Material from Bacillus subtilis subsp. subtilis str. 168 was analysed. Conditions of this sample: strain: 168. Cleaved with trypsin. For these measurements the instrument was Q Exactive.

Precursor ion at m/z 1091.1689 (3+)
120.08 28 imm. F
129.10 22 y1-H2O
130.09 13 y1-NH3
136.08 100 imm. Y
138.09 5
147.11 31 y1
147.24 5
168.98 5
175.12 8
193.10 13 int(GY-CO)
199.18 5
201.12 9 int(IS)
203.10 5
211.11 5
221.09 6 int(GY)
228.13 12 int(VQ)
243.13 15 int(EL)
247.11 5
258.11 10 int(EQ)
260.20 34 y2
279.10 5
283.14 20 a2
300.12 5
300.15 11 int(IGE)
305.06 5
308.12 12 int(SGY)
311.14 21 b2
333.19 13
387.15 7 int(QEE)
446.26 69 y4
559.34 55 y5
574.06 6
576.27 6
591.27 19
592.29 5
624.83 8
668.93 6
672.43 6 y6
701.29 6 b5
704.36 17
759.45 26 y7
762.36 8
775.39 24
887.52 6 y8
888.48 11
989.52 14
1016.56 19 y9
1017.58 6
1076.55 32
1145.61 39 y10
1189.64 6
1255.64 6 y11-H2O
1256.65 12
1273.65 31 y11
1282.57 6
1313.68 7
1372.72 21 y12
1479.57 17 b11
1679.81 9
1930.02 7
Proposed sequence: FYFNEENEQYDISGYVQEEQSIIGELK - 99%
Matched intensity: 70%
Backbone bonds with an ion: 14 of 26